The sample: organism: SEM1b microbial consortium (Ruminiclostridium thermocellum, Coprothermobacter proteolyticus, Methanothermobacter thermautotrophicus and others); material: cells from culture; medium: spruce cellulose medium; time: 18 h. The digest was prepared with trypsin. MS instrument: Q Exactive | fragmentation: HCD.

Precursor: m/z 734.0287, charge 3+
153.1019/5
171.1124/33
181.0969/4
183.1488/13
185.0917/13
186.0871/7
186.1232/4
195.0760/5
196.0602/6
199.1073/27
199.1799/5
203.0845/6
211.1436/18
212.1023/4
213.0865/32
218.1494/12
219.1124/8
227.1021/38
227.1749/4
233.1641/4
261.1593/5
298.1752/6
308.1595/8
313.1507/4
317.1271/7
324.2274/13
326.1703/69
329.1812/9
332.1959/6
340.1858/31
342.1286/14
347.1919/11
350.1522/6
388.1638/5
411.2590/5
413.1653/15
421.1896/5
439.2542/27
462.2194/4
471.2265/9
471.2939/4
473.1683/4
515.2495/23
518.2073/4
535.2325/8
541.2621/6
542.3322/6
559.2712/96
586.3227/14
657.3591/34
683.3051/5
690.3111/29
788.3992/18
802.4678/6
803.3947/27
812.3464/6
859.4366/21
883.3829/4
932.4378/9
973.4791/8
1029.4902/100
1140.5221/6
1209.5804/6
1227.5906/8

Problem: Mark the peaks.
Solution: y2 = 218.1494 | y3 = 347.1919 | y4 = 462.2194 | y5 = 559.2712 | y6 = 690.3111 | y7 = 803.3947 | y8 = 932.4378 | y9 = 1029.4902 | y9++ = 515.2495 | y11 = 1227.5906 | b2 = 213.0865 | b3 = 326.1703 | b4 = 439.2542 | b5 = 586.3227 | b6 = 657.3591 | b7 = 788.3992 | b8 = 859.4366 | b9 = 973.4791 | y3-H2O = 329.1812 | y5-H2O = 541.2621 | y11-H2O = 1209.5804 | b2-H2O = 195.0760 | b3-H2O = 308.1595 | a2 = 185.0917 | a3 = 298.1752 | a4 = 411.2590 | int. PT-CO = 171.1124 | int. PT-H2O = 181.0969 | int. PI-CO = 183.1488 | int. AN = 186.0871 | int. PT = 199.1073 | int. II-CO = 199.1799 | int. AM = 203.0845 | int. PI = 211.1436 | int. NP = 212.1023 | int. FA = 219.1124 | int. PE = 227.1021 | int. II = 227.1749 | int. IF-CO = 233.1641 | int. IF = 261.1593 | int. NPT = 313.1507 | int. MAN = 317.1271 | int. PII = 324.2274 | int. IFA = 332.1959 | int. PEI = 340.1858 | int. PDE = 342.1286 | int. FAM = 350.1522 | int. AMAN = 388.1638 | int. PDEA = 413.1653 | int. FAMA = 421.1896 | int. PEIM = 471.2265 | int. PIIF = 471.2939 | int. MPDE = 473.1683 | int. PIIFA = 542.3322 | int. PEIMPD = 683.3051

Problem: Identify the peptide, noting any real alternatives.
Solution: {"DPIIFAMANPTPEIMPDEAK": 0.99}

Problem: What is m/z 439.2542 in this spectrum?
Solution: At m/z 439.2542: b4, corresponding to the first 4 residues (DPII), charge 1+.